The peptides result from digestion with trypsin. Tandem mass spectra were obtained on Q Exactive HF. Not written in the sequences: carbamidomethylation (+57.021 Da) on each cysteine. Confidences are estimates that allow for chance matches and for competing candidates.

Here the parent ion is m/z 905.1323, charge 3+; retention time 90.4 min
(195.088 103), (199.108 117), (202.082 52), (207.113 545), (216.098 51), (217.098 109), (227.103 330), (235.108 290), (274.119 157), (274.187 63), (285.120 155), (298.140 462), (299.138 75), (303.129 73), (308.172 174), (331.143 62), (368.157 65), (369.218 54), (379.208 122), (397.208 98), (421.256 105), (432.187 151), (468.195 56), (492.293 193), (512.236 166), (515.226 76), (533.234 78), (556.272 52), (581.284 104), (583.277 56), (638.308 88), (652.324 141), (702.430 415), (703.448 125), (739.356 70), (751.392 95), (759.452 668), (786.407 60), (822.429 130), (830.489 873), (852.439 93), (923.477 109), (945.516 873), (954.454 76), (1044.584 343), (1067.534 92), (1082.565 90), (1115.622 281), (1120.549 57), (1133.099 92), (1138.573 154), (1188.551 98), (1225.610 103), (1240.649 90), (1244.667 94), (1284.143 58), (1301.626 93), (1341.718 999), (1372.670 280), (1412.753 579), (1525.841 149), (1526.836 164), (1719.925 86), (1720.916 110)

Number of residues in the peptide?
Number of residues: 27.

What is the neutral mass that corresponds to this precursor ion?
First m/z − 1.00728, then × 3: 2712.375 Da.

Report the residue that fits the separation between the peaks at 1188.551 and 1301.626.
Gap of 113.075 observed, consistent with residue mass 113.084 for leucine or isoleucine (L/I).

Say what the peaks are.
195.088 int GH
199.108 int PE-CO
202.082 int SGG
207.113 a(2)
216.098 int GGT
217.098 b(2)-H2O
227.103 int PE
235.108 b(2)
274.119 b(3)-H2O
274.187 y(2)
298.140 int APE
303.129 int SGGT
308.172 int IGH
331.143 b(4)-H2O
379.208 int GHIA
397.208 int PEAV
421.256 y(3)
432.187 b(5)-H2O
492.293 y(4)
512.236 int PEAVD
533.234 b(6)-H2O
583.277 int PEAVDA
702.430 y(6)
759.452 y(7)
830.489 y(8)
945.516 y(9)
1044.584 y(10)
1115.622 y(11)
1188.551 b(12)
1244.667 y(12)
1301.626 b(13)
1341.718 y(13)
1372.670 b(14)
1412.753 y(14)
1525.841 y(15)
1526.836 y(15) isotope
1719.925 y(17)
1720.916 y(17) isotope

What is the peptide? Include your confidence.
FSGGTTGLCIGHIAPEAVDAGPIAFVR
Confidence: 99%

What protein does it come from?
Dihydroxy-acid dehydratase (ilvD, A0A4Y3QME5, Microbacterium testaceum), residues 487 to 513 (other genes whose proteins hold it: 1).

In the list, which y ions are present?
y2, y3, y4, y6, y7, y8, y9, y10, y11, y12, y13, y14, y15 and y17.

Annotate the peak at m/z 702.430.
The ion observed at m/z 702.430 is y(6). It represents the last 6 residues (PIAFVR), charge 1+.